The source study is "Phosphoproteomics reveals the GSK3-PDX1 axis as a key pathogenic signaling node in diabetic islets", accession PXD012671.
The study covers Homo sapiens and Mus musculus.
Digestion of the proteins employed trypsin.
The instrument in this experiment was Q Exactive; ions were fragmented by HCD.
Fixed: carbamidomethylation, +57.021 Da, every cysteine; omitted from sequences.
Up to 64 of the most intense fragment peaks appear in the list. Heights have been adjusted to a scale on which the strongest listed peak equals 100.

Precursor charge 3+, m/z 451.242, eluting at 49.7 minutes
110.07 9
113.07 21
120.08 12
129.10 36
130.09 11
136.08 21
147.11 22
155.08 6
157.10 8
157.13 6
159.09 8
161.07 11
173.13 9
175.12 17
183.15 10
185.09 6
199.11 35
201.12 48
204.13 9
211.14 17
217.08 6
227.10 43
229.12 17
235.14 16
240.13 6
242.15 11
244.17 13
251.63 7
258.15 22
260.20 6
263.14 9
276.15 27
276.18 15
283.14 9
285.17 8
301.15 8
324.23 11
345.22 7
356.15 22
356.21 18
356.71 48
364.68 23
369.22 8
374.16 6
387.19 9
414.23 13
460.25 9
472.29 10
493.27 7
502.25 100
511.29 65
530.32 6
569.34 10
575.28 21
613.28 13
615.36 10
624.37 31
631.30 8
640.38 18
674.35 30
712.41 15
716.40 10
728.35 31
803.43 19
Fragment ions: {"129.10": "y1-H2O", "130.09": "y1-NH3", "147.11": "y1", "251.63": "y4 2+", "258.15": "y2-H2O", "276.15": "y2", "283.14": "b3-H2O", "301.15": "b3", "324.23": "int PLL", "356.15": "int EPE", "364.68": "y6 2+", "387.19": "y3-H2O", "502.25": "y4", "511.29": "b5", "613.28": "y5-H2O", "624.37": "b6", "631.30": "y5", "728.35": "y6"}
Matches:
1) DGKPLLPEPEEK [near certain]
Modifications: none | Chemical formula: C60H98N14O21 | Explained intensity: 41% | Bonds covered: 7 of 11 | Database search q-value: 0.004 | From protein: Calpastatin (CAST, P20810) | Residues: 348-359